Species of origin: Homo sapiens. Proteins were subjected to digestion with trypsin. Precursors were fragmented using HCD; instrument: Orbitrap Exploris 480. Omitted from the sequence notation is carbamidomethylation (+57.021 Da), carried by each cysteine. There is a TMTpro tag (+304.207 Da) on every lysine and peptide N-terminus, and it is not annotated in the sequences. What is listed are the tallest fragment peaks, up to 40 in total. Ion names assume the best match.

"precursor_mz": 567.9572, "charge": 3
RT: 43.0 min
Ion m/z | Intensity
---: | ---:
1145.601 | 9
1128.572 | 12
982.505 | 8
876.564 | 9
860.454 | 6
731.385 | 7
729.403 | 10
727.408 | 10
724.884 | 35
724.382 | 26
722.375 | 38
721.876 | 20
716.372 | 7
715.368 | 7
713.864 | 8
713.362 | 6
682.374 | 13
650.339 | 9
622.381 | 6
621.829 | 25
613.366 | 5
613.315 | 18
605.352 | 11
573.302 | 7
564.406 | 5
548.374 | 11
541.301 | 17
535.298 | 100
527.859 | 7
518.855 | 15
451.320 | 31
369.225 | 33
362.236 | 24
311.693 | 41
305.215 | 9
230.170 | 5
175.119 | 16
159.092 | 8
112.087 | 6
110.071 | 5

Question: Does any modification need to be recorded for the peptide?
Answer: Yes. Reportable: phosphorylation on S7.

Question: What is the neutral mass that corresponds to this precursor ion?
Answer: That works out to 1700.850 Da: (m/z − 1.00728) × 3.

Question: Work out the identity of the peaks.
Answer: 175.119 is y1 +R | 369.225 is y3 +PP | 622.381 is y5 +PR | 311.693 is y5++ | 362.236 is b1 +G | 613.366 is b4 +PPG | 727.408 is b5 +N | 605.352 is y5-NH3 | 1145.601 is y10-H3PO4 | 573.302 is y10-H3PO4++ | 621.829 is y11-H3PO4++ | 982.505 is b7-H3PO4 | 535.298 is prec-H3PO4+++ | 112.087 is immonium R-NH3 | 159.092 is immonium W | 305.215 is whole tag

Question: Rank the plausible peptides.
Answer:
1. GPPGNWS[Phospho]PRPPR (99%)

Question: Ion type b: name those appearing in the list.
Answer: b1, b4 and b5.